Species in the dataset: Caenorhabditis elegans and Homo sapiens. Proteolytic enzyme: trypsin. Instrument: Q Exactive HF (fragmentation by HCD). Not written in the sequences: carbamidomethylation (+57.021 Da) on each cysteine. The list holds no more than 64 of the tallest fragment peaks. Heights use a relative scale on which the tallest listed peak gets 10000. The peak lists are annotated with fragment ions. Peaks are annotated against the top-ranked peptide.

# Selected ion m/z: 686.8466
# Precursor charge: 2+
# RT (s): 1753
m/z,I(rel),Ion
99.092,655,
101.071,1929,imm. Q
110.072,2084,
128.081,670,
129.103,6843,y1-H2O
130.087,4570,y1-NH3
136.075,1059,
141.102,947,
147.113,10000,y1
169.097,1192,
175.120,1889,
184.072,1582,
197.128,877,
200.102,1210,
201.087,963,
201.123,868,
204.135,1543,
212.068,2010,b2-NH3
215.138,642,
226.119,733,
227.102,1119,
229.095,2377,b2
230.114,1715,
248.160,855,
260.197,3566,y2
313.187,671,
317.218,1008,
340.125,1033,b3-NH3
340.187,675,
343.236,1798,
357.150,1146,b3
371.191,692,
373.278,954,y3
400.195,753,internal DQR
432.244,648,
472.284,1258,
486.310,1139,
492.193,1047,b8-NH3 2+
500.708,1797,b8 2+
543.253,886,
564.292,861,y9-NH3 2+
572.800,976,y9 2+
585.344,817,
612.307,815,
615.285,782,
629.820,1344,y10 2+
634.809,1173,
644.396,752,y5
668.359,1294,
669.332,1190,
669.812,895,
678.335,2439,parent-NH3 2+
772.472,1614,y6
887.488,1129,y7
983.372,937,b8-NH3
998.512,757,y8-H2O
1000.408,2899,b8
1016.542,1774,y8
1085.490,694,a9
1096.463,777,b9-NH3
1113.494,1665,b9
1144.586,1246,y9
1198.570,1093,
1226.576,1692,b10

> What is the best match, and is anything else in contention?
NNQEDQRDILK
ID confidence: confident, 99%
Could also be: -

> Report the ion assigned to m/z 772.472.
Assignment for m/z 772.472: y6, i.e. the last 6 residues (QRDILK), charge 1+.

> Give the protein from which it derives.
Protein F37C4.5 (CELE_ZK1055.6, H2KZM0, Caenorhabditis elegans), residues 100 to 110.

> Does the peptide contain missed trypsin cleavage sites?
Yes, 1; the enzyme did not cut after R7.

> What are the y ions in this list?
y1, y2, y3, y5, y6, y7, y8, y9 and y10.